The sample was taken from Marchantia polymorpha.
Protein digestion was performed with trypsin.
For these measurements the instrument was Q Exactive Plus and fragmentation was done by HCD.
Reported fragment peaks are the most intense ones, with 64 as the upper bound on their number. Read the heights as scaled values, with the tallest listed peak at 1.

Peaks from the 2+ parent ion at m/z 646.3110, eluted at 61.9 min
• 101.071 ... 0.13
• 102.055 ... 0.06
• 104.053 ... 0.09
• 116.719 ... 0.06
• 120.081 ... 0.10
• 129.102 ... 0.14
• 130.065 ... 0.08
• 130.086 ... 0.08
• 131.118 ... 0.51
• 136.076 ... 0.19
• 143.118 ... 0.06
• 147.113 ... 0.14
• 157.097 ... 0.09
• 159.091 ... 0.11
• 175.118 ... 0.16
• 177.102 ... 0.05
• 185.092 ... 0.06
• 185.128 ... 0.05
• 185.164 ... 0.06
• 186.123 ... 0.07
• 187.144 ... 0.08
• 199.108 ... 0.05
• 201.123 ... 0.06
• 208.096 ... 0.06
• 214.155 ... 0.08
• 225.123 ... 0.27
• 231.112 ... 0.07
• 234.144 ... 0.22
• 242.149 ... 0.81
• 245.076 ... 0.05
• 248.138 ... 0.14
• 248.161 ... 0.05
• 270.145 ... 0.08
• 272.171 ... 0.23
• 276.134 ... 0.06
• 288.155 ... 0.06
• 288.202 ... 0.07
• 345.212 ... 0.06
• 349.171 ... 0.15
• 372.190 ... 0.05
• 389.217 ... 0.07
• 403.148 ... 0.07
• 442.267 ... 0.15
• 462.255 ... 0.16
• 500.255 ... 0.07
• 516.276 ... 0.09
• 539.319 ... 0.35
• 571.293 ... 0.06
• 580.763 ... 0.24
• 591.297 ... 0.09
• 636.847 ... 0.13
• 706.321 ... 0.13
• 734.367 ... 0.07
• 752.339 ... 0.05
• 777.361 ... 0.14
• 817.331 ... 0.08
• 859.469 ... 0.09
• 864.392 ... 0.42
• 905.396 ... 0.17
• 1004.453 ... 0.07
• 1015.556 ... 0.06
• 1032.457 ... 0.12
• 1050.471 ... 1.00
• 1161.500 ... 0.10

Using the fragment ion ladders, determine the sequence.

At charge 2+, a precursor m/z of 646.3110 gives a neutral mass of 1290.607 Da.

y ladder, starting at 19.018 for water plus a proton, read from the C-terminus:
y1 147.113: +128.095 = K
y2 234.144: +87.031 = S
y3 349.171: +115.027 = D
y4 462.255: +113.084 = L/I
y5 591.297: +129.042 = E
y6 706.321: +115.024 = D
y7 777.361: +71.040 = A
y8 864.392: +87.031 = S
y9 1050.471: +186.079 = W
Step from the final y ion to the whole peptide (MH+): 241.14 = a gap, perhaps L/I + Q

Result: {241.14}WSADELDSK, incomplete where a mass is shown. I and L are not distinguished.

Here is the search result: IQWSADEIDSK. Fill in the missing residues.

241.14 Da is IQ, whose residues add up to 241.143.
Whole peptide: calculated 1290.609 Da, measured 1290.607.

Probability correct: 99%
Peak identities:
m/z 101.07: Imm-Q
m/z 102.06: Imm-E
m/z 129.10: y1-H2O+
m/z 130.09: y1-NH3+
m/z 147.11: y1+
m/z 159.09: Imm-W
m/z 214.16: a2+
m/z 225.12: b2-NH3+
m/z 234.14: y2+
m/z 242.15: b2+
m/z 245.08: internal-DE
m/z 349.17: y3+
m/z 403.15: internal-SADE
m/z 462.26: y4+
m/z 580.76: y10-H2O++
m/z 591.30: y5+
m/z 706.32: y6+
m/z 777.36: y7+
m/z 864.39: y8+
m/z 1032.46: y9-H2O+
m/z 1050.47: y9+
m/z 1161.50: y10-NH3+